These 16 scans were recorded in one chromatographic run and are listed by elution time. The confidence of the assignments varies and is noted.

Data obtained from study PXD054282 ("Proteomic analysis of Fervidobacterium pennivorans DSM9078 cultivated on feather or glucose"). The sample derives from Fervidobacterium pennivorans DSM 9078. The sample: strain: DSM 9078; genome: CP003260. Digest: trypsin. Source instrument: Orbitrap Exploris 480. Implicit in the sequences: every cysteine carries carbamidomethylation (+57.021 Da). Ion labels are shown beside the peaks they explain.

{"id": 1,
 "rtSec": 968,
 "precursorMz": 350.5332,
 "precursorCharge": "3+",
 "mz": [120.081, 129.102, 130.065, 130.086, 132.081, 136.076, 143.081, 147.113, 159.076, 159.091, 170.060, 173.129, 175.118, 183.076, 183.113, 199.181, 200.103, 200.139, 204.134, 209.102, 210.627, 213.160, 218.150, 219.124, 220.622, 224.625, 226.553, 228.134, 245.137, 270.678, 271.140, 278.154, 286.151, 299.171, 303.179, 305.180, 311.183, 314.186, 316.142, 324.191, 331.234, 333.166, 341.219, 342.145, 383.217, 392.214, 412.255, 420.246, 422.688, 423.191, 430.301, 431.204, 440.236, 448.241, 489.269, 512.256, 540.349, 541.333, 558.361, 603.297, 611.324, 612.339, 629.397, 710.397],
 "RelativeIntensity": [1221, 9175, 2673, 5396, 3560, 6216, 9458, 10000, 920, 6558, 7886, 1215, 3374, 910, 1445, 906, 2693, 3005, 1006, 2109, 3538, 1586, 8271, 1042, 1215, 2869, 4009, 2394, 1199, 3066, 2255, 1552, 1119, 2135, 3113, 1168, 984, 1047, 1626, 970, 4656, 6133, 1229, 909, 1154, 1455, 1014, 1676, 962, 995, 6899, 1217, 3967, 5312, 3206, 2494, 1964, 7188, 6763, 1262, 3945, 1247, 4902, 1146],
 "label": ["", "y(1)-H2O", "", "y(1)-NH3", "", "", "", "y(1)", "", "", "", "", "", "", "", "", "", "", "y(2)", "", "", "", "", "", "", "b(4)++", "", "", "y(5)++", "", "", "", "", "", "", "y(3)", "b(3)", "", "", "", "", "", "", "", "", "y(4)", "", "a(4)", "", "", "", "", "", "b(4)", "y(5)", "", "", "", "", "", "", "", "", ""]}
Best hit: RGPHLPSTGK - 99%

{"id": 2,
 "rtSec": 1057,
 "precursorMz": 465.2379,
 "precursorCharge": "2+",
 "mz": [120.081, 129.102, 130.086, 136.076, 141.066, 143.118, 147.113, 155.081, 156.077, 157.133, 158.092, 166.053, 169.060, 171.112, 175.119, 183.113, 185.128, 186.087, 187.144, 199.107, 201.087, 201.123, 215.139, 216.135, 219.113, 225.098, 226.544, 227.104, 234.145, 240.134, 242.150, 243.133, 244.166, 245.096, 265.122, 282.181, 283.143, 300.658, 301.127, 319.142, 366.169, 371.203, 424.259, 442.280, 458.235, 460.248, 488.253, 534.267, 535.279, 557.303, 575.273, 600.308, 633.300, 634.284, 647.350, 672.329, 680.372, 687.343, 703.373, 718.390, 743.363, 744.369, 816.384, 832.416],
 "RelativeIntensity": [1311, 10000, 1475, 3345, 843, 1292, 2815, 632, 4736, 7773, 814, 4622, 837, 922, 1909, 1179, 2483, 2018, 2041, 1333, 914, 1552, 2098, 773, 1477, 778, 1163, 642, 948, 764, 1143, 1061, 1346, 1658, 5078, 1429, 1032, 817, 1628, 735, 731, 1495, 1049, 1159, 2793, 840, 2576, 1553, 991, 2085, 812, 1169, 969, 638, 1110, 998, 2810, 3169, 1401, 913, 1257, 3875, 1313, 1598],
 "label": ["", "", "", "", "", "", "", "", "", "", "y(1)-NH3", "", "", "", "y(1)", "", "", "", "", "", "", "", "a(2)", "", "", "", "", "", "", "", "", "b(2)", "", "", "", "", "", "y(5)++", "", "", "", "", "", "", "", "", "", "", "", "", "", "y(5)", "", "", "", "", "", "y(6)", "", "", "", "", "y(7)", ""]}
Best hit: IESPEQAR - 60%

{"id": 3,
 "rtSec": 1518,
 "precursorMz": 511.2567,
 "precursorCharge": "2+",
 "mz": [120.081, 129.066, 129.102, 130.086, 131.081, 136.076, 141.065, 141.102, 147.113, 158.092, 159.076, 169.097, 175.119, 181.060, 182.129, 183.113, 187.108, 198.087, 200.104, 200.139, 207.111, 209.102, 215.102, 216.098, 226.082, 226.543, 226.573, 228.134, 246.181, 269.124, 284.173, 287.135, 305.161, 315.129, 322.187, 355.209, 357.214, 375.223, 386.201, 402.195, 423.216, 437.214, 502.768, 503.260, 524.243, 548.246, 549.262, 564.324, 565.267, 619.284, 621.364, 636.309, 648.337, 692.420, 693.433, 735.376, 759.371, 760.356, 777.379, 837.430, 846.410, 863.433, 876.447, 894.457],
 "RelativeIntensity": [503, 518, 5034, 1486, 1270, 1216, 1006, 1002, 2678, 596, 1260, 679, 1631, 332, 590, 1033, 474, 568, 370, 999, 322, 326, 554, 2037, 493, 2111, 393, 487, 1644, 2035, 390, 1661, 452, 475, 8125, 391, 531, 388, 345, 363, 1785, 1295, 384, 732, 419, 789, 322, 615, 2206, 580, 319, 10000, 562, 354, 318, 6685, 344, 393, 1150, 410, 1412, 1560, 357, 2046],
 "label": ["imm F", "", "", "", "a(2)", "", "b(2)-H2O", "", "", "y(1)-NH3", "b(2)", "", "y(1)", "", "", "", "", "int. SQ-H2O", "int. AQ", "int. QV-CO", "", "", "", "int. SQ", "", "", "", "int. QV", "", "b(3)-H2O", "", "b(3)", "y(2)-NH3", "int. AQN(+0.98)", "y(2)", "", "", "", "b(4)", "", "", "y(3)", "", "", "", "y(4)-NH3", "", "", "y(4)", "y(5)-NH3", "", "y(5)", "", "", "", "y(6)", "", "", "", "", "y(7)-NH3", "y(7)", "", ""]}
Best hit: ASQVAQN(+0.98)FR - 99%

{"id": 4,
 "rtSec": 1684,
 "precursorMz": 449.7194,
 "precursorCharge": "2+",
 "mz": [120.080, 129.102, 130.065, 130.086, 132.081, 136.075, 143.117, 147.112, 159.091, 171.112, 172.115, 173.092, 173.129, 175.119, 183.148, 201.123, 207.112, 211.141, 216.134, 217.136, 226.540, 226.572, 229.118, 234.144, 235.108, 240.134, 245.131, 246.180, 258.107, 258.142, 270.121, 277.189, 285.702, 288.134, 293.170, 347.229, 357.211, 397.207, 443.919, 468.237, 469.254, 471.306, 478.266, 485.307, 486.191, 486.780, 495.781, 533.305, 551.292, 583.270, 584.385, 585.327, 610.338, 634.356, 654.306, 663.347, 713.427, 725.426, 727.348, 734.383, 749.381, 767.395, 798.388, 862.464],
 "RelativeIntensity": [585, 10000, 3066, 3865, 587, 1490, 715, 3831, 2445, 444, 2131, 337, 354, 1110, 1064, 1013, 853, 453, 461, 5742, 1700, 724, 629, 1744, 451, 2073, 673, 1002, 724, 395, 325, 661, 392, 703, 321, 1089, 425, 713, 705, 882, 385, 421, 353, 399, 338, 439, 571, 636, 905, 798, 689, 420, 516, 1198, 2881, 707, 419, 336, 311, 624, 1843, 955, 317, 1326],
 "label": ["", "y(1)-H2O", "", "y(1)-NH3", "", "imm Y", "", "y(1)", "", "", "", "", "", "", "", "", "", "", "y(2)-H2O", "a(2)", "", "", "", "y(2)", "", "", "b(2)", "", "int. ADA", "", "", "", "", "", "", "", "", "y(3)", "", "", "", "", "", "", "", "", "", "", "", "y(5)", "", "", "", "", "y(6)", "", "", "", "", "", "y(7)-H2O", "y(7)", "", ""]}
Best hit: MLADAYSK - 99%

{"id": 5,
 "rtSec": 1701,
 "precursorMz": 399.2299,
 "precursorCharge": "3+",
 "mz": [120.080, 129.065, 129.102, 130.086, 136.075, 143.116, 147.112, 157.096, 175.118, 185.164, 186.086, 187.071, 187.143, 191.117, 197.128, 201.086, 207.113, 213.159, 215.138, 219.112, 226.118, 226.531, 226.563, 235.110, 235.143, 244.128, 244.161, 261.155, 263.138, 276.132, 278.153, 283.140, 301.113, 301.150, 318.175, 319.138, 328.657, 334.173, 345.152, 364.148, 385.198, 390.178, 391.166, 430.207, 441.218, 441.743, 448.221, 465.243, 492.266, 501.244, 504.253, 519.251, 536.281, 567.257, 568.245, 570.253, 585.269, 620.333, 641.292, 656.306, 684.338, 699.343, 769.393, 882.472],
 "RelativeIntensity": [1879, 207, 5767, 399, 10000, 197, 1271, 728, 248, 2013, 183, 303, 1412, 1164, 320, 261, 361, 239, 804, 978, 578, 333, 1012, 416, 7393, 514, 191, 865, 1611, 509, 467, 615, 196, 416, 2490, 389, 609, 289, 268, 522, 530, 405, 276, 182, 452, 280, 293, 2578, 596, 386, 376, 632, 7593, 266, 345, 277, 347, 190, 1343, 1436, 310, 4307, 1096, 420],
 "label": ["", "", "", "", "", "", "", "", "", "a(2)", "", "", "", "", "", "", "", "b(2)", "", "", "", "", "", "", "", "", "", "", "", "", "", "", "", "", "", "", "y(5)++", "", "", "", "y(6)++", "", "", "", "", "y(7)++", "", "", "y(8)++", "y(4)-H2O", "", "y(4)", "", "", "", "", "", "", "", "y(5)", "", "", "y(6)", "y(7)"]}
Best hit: VITLIHRQES - 70%

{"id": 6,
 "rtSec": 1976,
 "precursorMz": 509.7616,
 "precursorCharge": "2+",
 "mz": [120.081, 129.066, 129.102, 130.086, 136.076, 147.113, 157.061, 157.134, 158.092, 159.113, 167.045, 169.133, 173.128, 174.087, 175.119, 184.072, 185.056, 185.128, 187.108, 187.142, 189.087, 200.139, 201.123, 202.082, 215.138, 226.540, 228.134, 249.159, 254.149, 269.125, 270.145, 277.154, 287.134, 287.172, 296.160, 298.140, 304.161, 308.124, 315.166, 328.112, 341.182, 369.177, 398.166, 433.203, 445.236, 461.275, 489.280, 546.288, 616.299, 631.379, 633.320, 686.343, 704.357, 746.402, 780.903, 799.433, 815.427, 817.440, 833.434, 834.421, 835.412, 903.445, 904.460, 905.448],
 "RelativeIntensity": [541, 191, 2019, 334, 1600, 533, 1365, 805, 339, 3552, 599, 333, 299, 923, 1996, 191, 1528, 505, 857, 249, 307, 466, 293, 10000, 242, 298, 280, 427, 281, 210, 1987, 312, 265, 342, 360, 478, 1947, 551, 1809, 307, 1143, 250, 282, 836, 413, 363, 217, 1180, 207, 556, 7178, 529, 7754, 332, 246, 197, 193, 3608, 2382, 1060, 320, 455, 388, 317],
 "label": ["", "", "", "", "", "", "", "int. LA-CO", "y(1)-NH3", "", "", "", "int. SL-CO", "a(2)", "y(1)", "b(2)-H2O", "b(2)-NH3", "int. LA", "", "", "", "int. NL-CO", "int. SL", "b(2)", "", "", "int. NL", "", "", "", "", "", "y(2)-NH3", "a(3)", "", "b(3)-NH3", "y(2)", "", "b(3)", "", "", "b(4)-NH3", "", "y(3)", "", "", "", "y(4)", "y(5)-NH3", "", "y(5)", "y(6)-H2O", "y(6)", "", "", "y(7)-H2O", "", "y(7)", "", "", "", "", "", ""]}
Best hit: SNLASLEER - 99%

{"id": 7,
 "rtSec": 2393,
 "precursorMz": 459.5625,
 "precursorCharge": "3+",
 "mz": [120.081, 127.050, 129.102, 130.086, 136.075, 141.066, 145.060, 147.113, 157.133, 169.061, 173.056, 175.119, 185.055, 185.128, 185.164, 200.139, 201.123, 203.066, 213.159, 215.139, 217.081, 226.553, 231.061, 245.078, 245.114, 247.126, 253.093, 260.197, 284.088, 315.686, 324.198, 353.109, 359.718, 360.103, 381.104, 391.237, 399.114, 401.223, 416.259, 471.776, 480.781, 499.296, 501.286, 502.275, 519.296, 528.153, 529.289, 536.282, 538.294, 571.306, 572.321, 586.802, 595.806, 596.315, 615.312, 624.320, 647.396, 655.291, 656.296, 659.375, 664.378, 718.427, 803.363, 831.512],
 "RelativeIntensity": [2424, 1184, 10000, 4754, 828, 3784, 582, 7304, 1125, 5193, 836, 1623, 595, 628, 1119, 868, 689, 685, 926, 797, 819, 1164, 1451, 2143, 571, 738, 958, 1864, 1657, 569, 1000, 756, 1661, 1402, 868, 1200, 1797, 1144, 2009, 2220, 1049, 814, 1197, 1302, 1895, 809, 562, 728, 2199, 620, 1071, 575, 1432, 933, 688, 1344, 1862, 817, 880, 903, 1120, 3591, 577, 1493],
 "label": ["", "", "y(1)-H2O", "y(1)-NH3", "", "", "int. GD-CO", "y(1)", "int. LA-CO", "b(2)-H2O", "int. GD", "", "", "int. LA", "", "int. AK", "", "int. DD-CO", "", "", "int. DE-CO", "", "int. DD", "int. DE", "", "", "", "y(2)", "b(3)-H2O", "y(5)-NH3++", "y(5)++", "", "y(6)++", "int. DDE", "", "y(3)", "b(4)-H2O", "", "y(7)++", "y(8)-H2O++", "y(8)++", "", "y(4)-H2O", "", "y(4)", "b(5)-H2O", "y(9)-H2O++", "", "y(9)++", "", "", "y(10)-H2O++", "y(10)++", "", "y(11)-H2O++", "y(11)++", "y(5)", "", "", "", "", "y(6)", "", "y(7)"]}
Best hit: EGDDELAKQMIK - 99%

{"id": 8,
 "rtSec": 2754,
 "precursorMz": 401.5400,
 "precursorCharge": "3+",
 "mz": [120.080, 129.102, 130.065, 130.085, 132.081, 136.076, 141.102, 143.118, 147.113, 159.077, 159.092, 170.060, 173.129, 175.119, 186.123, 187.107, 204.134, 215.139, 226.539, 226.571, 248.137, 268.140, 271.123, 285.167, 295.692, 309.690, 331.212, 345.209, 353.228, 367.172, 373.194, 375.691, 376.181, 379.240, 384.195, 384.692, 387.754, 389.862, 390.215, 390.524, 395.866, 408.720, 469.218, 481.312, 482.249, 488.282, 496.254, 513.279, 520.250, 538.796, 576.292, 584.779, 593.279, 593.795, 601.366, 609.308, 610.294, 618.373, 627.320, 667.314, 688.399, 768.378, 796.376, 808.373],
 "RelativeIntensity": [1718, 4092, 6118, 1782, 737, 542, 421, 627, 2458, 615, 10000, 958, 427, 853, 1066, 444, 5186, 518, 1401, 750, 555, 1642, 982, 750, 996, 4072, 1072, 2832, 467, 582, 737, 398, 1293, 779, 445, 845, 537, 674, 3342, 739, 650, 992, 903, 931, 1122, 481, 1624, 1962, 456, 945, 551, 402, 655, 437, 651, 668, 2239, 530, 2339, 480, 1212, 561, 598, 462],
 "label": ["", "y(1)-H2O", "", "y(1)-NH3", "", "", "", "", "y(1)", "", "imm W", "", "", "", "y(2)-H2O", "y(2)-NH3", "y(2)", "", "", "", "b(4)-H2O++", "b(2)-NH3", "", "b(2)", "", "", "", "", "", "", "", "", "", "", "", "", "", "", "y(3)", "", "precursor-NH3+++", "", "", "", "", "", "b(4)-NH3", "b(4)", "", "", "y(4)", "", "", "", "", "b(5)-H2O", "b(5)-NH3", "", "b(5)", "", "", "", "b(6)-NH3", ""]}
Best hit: QRIDNWWGK - 99%

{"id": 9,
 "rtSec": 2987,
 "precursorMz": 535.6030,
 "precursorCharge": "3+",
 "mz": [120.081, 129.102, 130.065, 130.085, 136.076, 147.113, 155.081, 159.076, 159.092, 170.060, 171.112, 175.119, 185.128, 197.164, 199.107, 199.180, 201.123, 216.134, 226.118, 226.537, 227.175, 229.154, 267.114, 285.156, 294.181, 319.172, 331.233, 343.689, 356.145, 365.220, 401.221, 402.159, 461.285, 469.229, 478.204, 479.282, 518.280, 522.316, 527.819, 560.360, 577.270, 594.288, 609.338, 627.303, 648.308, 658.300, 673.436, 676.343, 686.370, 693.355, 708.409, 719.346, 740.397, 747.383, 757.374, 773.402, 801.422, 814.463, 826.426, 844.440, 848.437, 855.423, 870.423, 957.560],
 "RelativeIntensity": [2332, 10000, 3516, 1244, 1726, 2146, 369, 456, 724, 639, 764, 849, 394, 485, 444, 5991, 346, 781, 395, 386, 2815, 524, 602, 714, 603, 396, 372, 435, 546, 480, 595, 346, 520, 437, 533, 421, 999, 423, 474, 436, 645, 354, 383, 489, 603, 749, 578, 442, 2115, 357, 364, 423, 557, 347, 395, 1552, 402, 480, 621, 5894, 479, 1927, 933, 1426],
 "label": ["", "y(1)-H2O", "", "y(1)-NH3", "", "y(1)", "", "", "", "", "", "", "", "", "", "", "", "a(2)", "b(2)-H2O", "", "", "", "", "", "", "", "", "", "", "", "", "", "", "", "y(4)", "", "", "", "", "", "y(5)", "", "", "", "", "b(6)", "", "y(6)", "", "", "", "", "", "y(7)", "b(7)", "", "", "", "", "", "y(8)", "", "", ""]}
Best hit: KDLDGEVTAVVCGNK - 90%

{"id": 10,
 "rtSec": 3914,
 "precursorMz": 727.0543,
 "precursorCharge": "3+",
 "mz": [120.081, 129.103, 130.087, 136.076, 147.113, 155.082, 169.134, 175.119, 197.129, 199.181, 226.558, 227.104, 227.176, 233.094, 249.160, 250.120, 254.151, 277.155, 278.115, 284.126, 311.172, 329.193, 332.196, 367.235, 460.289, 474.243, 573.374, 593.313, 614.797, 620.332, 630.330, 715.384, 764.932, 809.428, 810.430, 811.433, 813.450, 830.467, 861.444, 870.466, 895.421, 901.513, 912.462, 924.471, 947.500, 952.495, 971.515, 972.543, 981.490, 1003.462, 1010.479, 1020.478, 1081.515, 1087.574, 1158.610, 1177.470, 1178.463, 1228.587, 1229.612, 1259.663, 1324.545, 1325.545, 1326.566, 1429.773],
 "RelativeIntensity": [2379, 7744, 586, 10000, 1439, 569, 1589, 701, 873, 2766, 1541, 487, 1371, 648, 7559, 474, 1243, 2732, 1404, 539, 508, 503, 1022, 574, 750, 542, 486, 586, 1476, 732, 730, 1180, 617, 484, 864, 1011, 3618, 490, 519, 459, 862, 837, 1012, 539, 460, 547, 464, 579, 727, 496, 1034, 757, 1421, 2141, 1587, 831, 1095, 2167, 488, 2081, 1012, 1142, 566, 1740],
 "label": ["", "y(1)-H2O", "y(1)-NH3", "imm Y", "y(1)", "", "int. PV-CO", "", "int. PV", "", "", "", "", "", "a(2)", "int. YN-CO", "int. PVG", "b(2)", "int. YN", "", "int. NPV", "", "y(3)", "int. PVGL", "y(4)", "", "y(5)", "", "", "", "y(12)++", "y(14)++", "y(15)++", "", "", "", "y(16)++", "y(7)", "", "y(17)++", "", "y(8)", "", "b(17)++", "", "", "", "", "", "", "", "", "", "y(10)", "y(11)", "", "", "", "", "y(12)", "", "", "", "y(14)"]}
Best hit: YIYNPVGLTAGEAEQLKGQK - 99%

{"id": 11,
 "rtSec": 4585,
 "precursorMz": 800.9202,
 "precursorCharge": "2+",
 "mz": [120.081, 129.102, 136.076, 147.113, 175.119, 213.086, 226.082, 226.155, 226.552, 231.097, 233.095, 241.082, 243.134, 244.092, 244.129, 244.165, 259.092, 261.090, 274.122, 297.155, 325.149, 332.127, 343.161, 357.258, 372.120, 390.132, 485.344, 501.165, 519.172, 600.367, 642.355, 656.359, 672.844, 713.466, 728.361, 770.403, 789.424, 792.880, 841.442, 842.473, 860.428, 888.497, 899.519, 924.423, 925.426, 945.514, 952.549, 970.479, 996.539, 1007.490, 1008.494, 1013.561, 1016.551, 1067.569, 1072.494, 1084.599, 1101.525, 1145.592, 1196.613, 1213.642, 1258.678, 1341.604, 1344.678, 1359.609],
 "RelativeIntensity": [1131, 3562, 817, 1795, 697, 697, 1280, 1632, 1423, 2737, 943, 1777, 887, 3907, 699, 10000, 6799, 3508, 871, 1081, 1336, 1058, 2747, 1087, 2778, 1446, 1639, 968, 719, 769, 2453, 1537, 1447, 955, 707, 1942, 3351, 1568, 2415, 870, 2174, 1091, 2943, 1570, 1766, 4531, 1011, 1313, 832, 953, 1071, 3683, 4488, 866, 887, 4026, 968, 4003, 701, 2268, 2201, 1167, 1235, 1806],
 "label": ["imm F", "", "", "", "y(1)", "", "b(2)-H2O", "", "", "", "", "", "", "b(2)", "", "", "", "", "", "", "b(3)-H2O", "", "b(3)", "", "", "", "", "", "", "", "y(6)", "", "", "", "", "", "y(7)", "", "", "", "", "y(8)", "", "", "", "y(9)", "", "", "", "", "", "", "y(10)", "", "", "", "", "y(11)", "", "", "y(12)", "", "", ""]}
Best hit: ENVLEAGVFPVSSPR - 99%

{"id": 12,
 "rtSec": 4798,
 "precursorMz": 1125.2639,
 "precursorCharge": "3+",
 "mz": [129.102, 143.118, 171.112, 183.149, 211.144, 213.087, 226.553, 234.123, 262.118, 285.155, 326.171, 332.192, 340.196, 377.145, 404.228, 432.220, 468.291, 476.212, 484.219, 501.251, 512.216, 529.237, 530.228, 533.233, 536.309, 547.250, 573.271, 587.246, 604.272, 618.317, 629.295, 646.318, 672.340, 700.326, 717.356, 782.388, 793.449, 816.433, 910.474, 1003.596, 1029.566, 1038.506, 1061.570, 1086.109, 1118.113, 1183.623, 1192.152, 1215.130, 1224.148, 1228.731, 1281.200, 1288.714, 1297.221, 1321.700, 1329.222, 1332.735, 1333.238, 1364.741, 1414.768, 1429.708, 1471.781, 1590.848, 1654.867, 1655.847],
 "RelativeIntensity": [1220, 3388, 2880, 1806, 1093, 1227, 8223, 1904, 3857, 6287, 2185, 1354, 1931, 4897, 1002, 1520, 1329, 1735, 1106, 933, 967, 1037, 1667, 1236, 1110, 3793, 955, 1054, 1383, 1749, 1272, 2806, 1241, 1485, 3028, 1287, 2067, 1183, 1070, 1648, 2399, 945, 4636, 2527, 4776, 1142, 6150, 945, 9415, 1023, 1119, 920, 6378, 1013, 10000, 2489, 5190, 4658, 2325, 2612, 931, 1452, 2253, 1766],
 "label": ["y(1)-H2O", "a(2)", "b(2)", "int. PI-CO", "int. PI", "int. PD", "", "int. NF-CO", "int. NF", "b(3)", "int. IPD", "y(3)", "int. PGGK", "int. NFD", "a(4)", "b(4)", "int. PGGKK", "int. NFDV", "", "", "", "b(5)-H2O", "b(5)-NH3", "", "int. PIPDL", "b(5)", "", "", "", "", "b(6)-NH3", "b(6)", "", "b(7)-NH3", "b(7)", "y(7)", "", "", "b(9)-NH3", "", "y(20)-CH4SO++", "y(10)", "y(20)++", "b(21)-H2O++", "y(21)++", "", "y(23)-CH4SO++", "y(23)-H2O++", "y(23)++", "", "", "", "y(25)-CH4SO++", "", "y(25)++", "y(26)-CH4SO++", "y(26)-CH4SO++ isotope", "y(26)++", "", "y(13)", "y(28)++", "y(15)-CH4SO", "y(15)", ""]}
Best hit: GINFDVAPIPDLPGGKKPKPFFGAQGFM(+15.99)VNAK - 90%

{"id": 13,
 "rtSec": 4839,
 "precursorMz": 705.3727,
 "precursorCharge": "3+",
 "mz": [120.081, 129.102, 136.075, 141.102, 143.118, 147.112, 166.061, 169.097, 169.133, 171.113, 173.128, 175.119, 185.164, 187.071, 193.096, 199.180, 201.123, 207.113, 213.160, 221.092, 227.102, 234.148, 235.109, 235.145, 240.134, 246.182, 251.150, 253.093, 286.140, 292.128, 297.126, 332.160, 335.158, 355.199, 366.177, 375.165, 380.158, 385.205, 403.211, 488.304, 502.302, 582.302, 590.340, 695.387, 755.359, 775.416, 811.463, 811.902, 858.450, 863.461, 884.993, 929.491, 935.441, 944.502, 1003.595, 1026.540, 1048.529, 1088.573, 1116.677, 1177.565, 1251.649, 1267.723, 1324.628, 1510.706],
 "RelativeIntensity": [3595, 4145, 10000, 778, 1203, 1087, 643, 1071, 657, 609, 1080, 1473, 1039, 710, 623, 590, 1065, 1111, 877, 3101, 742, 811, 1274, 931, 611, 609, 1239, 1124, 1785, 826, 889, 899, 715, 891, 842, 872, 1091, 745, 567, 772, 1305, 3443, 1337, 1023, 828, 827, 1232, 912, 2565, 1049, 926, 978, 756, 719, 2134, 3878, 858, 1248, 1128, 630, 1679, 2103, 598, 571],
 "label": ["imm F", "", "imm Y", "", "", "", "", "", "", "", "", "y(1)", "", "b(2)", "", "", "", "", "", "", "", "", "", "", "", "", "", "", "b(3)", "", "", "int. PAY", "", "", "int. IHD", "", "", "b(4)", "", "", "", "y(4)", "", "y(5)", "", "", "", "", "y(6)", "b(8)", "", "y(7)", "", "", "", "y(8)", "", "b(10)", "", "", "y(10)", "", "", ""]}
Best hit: ADVVIIHDPQPAYIPYFR - 99%

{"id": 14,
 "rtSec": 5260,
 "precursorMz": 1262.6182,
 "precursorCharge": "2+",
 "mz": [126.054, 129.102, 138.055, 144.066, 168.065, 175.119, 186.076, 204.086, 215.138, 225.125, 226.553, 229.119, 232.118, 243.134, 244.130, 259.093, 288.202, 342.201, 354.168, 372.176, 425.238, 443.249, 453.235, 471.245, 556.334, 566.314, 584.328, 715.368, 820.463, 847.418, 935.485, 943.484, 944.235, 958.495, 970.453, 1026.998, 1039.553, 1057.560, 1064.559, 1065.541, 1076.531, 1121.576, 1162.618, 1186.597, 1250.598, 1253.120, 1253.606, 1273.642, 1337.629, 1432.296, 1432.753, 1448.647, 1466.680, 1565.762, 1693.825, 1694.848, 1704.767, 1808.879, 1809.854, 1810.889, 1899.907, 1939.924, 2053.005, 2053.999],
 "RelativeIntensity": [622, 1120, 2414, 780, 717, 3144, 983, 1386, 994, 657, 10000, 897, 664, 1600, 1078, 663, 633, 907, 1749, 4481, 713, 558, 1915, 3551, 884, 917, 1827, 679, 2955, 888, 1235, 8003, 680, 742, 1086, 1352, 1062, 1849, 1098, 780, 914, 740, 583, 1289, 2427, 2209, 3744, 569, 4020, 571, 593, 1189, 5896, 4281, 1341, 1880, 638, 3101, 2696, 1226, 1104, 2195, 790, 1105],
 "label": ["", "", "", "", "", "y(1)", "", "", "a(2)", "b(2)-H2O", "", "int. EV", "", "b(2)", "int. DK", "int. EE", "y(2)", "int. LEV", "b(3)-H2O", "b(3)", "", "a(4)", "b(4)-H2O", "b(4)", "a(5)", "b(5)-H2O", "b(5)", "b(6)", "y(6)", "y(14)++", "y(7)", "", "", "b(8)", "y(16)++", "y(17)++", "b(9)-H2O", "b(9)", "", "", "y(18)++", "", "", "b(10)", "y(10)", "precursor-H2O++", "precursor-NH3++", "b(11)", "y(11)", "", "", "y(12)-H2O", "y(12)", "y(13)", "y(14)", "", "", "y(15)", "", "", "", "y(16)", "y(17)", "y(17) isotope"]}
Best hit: ELEVLMDKVESGEEDYQQILR as its M+1 isotope - 99%

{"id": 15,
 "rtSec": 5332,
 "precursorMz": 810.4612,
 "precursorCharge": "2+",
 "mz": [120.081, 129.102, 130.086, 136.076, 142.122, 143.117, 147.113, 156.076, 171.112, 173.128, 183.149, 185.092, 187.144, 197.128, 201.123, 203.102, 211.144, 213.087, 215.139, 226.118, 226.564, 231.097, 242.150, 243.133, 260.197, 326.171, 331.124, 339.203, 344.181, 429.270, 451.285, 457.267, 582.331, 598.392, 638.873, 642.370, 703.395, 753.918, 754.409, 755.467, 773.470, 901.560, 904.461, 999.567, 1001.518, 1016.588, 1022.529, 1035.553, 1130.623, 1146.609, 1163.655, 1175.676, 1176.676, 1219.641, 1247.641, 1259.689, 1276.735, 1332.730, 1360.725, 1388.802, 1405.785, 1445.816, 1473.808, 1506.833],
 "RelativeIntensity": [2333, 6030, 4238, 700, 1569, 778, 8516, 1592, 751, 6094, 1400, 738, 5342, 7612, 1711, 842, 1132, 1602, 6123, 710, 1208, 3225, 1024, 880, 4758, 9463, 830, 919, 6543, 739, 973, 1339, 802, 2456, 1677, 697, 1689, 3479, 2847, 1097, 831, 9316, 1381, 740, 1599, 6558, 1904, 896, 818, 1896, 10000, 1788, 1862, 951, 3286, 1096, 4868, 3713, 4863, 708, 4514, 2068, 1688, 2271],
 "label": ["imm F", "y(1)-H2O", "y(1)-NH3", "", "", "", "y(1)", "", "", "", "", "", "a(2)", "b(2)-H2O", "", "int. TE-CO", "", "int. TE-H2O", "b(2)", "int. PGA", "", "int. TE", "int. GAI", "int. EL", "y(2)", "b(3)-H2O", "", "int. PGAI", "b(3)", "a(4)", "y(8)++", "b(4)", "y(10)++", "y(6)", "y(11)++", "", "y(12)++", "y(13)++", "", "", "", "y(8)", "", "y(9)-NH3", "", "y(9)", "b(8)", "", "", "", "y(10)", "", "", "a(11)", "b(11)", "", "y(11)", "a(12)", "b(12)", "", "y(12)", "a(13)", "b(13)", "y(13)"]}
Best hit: ITELFDFRPGAIIK - 99%

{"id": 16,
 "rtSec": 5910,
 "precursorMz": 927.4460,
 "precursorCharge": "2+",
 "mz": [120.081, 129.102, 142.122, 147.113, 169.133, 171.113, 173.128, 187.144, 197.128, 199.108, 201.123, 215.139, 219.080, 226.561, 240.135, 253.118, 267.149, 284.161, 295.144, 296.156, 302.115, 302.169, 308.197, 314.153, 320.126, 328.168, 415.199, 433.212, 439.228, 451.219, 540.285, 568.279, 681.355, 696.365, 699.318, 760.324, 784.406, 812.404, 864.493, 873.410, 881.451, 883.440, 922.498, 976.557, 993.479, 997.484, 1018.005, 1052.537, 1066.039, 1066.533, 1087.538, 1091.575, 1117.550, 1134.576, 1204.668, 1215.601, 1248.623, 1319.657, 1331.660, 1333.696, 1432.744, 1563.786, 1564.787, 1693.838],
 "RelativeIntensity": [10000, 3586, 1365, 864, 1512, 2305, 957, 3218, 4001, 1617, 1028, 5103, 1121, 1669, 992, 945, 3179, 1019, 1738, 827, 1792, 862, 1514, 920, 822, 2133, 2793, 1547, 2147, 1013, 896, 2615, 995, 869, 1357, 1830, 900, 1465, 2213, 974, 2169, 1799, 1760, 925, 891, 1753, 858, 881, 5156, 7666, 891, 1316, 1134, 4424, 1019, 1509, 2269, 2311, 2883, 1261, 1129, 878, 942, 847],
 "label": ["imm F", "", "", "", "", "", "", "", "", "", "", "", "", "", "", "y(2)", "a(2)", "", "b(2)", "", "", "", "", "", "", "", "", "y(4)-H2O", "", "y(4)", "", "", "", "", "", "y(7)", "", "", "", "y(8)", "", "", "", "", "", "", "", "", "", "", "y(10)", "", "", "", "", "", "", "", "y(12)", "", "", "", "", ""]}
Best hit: FFNNPFTIIHGDPTFS - 90%